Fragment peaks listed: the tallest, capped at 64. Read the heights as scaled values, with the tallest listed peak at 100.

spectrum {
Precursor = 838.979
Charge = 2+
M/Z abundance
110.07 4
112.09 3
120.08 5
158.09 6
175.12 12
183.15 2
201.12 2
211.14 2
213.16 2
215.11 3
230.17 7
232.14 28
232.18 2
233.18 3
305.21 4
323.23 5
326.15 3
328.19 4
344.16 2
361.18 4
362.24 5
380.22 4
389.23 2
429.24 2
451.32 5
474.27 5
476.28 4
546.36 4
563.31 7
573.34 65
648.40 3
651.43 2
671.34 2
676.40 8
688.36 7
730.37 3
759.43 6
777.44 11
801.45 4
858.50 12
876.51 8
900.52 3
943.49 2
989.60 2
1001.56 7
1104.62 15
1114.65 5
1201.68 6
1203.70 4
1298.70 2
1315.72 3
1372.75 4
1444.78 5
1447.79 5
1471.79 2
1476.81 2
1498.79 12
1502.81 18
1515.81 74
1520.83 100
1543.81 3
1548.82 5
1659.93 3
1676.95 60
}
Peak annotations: 175.12 is y1, 232.14 is y2, 361.18 is y3, 474.27 is y4, 573.34 is y5, 688.36 is y6, 801.45 is y7, 900.52 is y8, 1001.56 is y9, 1114.65 is y10, 1201.68 is y11, 1315.72 is y12, 362.24 is b1, 476.28 is b2, 563.31 is b3, 676.40 is b4, 777.44 is b5, 876.51 is b6, 989.60 is b7, 1104.62 is b8, 1203.70 is b9, 158.09 is y1-NH3, 215.11 is y2-NH3, 344.16 is y3-NH3, 671.34 is y6-NH3, 1298.70 is y12-NH3, 759.43 is b5-H2O, 858.50 is b6-H2O, 648.40 is a4, 1676.95 is parent, 328.19 is internal-VLD, 429.24 is internal-TVLD, 112.09 is imm R-NH3, 305.21 is cleaved tag
First choice: [TMTpro]-GNSLTVLDVLEGR 0.99
Formula: C66[13C]7H126N18[15N]2O24 | Monoisotopic mass: 1675.9429 Da | Bonds covered: 12 of 12 | Measured neutral mass: 1675.943 Da

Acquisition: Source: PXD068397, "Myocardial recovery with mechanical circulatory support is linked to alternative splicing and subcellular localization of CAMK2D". The sample material stems from Homo sapiens. The protease used was trypsin. Mass spectrometer: Q Exactive HF-X. Processing: isotope clusters collapsed and converted to charge 1; other peaks left as measured.